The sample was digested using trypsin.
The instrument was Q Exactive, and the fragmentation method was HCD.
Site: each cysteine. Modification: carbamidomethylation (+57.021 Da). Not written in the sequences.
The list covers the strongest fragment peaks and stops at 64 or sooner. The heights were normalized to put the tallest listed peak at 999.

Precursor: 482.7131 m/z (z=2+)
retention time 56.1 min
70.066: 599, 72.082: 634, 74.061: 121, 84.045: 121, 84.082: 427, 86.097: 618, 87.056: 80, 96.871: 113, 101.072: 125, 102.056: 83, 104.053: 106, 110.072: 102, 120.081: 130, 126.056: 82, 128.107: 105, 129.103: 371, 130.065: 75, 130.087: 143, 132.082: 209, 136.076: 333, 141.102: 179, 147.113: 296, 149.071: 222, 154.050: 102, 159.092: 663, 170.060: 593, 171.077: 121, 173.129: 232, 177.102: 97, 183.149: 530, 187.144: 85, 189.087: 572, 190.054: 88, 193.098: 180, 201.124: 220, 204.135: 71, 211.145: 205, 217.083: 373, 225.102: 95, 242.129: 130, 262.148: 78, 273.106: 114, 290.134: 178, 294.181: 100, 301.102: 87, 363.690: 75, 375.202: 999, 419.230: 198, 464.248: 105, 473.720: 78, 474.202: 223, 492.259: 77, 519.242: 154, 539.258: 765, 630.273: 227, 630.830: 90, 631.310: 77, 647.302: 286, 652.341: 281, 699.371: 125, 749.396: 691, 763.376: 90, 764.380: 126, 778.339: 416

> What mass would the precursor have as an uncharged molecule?
963.412 Da. Working: subtract the proton mass 1.00728 from the m/z, then multiply by 2.

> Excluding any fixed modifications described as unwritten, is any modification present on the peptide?
Nope.

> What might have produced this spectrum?
WMQENEK - 99%

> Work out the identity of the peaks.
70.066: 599 unassigned, 72.082: 634 unassigned, 74.061: 121 unassigned, 84.045: 121 Imm-E-H2O, 84.082: 427 Imm-K-NH3, 86.097: 618 unassigned, 87.056: 80 Imm-N, 96.871: 113 unassigned, 101.072: 125 Imm-Q, 102.056: 83 Imm-E, 104.053: 106 Imm-M, 110.072: 102 unassigned, 120.081: 130 unassigned, 126.056: 82 unassigned, 128.107: 105 unassigned, 129.103: 371 y1-H2O+, 130.065: 75 unassigned, 130.087: 143 y1-NH3+, 132.082: 209 unassigned, 136.076: 333 unassigned, 141.102: 179 unassigned, 147.113: 296 y1+, 149.071: 222 unassigned, 154.050: 102 unassigned, 159.092: 663 Imm-W, 170.060: 593 unassigned, 171.077: 121 unassigned, 173.129: 232 unassigned, 177.102: 97 unassigned, 183.149: 530 unassigned, 187.144: 85 unassigned, 189.087: 572 unassigned, 190.054: 88 unassigned, 193.098: 180 unassigned, 201.124: 220 unassigned, 204.135: 71 unassigned, 211.145: 205 unassigned, 217.083: 373 unassigned, 225.102: 95 unassigned, 242.129: 130 unassigned, 262.148: 78 unassigned, 273.106: 114 unassigned, 290.134: 178 a2+, 294.181: 100 unassigned, 301.102: 87 unassigned, 363.690: 75 unassigned, 375.202: 999 unassigned, 419.230: 198 unassigned, 464.248: 105 unassigned, 473.720: 78 unassigned, 474.202: 223 precursor-NH3++, 492.259: 77 unassigned, 519.242: 154 y4+, 539.258: 765 unassigned, 630.273: 227 y5-NH3+, 630.830: 90 unassigned, 631.310: 77 unassigned, 647.302: 286 y5+, 652.341: 281 unassigned, 699.371: 125 unassigned, 749.396: 691 unassigned, 763.376: 90 unassigned, 764.380: 126 unassigned, 778.339: 416 y6+

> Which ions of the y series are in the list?
y1, y4, y5 and y6.

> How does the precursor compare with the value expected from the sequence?
Against the calculated m/z of 482.7133, the error is -0.4 ppm.

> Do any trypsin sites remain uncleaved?
None present.

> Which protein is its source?
Glycolipid 2-alpha-mannosyltransferase (KRE2, P27809), residues 263 to 269.